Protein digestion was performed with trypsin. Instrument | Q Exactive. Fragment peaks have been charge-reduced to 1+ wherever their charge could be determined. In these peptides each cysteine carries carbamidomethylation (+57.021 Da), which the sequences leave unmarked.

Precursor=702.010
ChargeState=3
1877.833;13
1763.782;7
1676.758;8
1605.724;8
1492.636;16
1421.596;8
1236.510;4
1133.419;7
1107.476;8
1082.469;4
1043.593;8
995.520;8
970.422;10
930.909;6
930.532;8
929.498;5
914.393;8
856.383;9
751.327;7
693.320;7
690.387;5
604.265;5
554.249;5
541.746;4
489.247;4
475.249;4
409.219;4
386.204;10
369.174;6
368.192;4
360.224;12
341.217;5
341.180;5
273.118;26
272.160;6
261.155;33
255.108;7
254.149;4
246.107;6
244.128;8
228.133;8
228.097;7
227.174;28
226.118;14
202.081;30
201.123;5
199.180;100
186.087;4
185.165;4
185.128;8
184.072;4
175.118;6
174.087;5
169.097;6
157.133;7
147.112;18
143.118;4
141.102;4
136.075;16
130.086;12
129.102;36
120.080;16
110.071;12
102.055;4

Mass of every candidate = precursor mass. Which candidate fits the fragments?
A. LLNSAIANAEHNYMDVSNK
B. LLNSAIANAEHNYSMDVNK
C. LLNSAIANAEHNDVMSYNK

B, which is LLNSAIANAEHNYSMDVNK.

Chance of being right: 0.99
Fragment matches: a2 = 199.180, y1-H2O = 129.102, y2 = 261.155, internal-NS = 202.081, b2 = 227.174, internal-NSA = 273.118, y1 = 147.112, y13 = 1492.636, Y immonium = 136.075, y17 = 1877.833, H immonium = 110.071, y3 = 360.224, y1-NH3 = 130.086, y8 = 970.422, internal-LNSA = 386.204, y7 = 856.383, internal-LN = 228.133, y9 = 1107.476, y14 = 1605.724, y2-NH3 = 244.128, y12 = 1421.596, y15 = 1676.758, internal-AI = 185.128, y6 = 693.320, internal-AI-CO = 157.133, internal-NSA-H2O = 255.108, y16 = 1763.782, y17-NH3 2+ = 930.909, internal-SAI = 272.160, b3 = 341.217, y9 2+ = 554.249, internal-NS-CO = 174.087, internal-NS-H2O = 184.072, internal-AN = 186.087, E immonium = 102.055, y4 = 475.249, internal-SAI-H2O = 254.149, y10 = 1236.510